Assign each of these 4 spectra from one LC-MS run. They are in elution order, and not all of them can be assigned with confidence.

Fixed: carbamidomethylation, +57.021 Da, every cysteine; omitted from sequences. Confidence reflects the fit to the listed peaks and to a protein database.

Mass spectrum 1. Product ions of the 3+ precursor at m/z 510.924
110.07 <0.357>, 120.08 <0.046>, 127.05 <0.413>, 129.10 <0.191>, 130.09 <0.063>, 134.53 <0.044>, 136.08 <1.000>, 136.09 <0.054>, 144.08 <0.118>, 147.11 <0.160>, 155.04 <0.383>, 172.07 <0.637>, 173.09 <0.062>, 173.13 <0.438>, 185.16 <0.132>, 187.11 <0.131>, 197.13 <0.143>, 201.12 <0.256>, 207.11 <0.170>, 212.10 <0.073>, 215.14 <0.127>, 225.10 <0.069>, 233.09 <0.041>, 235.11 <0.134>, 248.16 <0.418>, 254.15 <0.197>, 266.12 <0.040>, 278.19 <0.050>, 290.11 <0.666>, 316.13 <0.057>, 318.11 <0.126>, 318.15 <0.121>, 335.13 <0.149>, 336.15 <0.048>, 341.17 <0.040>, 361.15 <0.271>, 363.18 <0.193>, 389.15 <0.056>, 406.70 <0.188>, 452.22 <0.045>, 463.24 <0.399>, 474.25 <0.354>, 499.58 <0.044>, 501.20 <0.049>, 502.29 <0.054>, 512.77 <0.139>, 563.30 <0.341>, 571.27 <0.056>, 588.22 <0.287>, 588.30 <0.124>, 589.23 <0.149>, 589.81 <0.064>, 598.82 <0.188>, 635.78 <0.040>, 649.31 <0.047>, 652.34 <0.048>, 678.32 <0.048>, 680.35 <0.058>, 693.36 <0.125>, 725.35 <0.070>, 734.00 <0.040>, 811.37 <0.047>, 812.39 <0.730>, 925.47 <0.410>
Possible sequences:
  GNYATVISHNPETK (0.99)
Annotated peaks: {"110.07": "Imm-H", "129.10": "y1-18", "130.09": "y1-17", "136.08": "Imm-Y", "144.08": "a2", "147.11": "y1", "155.04": "b2-17", "172.07": "b2", "173.09": "internal AT", "173.13": "internal TV-28", "201.12": "internal TV", "207.11": "internal YA-28", "212.10": "internal NP", "225.10": "internal SH", "235.11": "internal YA", "248.16": "y2", "318.11": "b3-17", "335.13": "b3", "363.18": "y6^2", "389.15": "b4-17", "406.70": "y7^2", "452.22": "internal ISHN", "463.24": "y8^2", "474.25": "y4", "512.77": "y9^2", "563.30": "y10^2", "571.27": "y5-17", "588.30": "y5", "589.81": "y11-18^2", "598.82": "y11^2", "680.35": "y12^2", "725.35": "y6", "812.39": "y7", "925.47": "y8"}

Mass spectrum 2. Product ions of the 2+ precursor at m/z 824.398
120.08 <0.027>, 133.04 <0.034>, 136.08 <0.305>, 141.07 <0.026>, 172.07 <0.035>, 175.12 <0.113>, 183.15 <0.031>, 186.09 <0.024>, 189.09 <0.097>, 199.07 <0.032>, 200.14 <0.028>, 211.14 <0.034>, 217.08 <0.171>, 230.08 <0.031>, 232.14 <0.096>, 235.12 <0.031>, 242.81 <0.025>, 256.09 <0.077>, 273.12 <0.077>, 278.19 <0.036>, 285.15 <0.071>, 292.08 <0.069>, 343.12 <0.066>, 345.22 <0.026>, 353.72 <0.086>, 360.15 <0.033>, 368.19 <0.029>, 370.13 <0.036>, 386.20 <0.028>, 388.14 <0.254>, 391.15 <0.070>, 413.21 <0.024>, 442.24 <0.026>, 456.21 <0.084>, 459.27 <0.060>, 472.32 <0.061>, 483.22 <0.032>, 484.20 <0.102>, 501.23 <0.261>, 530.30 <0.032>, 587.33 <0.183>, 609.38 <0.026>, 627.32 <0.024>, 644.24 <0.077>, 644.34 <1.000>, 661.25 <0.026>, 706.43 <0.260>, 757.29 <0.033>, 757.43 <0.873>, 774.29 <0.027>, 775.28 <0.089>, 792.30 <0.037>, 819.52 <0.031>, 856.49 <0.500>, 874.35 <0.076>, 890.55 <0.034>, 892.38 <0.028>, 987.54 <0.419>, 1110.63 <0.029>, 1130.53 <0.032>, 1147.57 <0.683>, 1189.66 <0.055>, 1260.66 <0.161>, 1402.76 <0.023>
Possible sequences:
  DTGNLCMVIGGANLGR (0.99)
Annotated peaks: {"133.04": "Imm-C(cam)", "172.07": "internal GN", "175.12": "y1", "186.09": "internal AN", "189.09": "a2", "199.07": "b2-18", "217.08": "b2", "232.14": "y2", "256.09": "b3-18", "273.12": "internal TGN", "292.08": "internal CM", "345.22": "y3", "360.15": "a4", "370.13": "b4-18", "386.20": "internal TGNL", "388.14": "b4", "391.15": "internal CMV", "442.24": "y4-17", "459.27": "y4", "483.22": "b5-18", "484.20": "b5-17", "501.23": "b5", "530.30": "y5", "587.33": "y6", "627.32": "y7-17", "644.24": "b6-17", "644.34": "y7", "757.43": "y8", "774.29": "b7-18", "775.28": "b7-17", "792.30": "b7", "856.49": "y9", "874.35": "b8-17", "987.54": "y10", "1130.53": "y11-17", "1147.57": "y11", "1260.66": "y12"}

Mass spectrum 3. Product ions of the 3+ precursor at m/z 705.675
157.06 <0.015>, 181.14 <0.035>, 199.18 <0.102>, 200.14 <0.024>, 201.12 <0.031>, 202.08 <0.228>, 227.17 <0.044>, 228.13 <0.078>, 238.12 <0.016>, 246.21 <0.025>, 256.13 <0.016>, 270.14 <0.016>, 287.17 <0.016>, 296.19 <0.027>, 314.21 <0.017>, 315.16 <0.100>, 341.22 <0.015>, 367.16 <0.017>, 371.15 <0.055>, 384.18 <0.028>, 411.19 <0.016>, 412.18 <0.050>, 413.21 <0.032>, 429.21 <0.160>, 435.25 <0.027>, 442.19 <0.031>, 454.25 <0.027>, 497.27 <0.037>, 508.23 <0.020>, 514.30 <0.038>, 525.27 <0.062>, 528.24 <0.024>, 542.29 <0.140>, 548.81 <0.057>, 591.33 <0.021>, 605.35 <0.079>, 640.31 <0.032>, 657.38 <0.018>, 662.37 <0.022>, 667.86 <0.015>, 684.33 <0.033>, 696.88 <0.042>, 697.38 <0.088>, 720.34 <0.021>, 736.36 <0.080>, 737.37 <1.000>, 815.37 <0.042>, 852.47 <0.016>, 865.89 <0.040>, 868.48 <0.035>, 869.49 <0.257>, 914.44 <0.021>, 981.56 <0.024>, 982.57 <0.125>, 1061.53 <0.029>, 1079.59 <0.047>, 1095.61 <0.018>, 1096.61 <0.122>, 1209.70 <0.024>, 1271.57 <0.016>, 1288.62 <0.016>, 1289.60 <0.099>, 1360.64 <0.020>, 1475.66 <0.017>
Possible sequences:
  IISAPSADAPMFVMGVN[+0.9840]HEK (0.90)
Annotated peaks: {"199.18": "a2", "227.17": "b2", "296.19": "b3-18", "314.21": "b3", "413.21": "y3", "528.24": "y4", "684.33": "y6", "815.37": "y7", "865.89": "y16^2", "914.44": "y8", "1271.57": "y11-18", "1289.60": "y11", "1360.64": "y12", "1475.66": "y13"}

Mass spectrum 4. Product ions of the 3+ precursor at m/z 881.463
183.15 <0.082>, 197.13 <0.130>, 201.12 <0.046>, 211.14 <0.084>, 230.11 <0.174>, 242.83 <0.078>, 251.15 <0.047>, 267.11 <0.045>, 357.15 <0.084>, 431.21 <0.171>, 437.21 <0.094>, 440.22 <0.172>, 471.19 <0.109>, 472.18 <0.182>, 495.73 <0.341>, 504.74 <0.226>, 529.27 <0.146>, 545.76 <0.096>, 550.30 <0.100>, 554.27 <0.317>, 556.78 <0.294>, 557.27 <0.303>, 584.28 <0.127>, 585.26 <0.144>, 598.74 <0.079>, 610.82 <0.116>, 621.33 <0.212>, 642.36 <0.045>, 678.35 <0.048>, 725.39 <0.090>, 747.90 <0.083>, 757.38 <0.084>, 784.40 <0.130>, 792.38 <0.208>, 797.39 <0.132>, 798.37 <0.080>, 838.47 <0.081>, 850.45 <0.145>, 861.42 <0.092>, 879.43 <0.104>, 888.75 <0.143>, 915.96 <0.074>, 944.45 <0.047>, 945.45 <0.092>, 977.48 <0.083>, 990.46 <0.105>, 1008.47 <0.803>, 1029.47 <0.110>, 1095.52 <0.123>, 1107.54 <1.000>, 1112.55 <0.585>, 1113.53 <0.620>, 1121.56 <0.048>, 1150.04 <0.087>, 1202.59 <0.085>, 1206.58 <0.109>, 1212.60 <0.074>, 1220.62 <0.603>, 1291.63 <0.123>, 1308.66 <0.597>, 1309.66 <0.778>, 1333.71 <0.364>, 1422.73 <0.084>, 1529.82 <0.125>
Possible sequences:
  HIADLAGNSEVILPVPAFNVIN[+0.9840]GGSH (0.75)
  HIADLAGNSEVILPVPAFN[+0.9840]VINGGSH (0.10)
  HIADLAGNSEVILPVPAFNVINGGSH isolated at M+1 (0.10)
Annotated peaks for the first candidate: {"183.15": "internal LP-28", "197.13": "internal PV", "211.14": "internal LP", "251.15": "b2", "357.15": "y4", "431.21": "b9-18^2", "437.21": "b4", "440.22": "b9^2", "472.18": "y5", "495.73": "b10-18^2", "504.74": "b10^2", "529.27": "internal PAFNV", "545.76": "b11-17^2", "550.30": "b5", "554.27": "b11^2", "557.27": "y11^2", "585.26": "y6", "610.82": "b12^2", "621.33": "b6", "642.36": "internal PAFNVI", "678.35": "b7", "798.37": "y8", "861.42": "b9-18", "879.43": "b9", "945.45": "y9", "990.46": "b10-18", "1008.47": "b10", "1095.52": "y11-18", "1107.54": "b11", "1113.53": "y11", "1212.60": "y12", "1220.62": "b12", "1291.63": "y13-18", "1309.66": "y13", "1333.71": "b13", "1422.73": "y14", "1529.82": "b15"}

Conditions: The sample is from Homo sapiens. Which fragmentation method? HCD.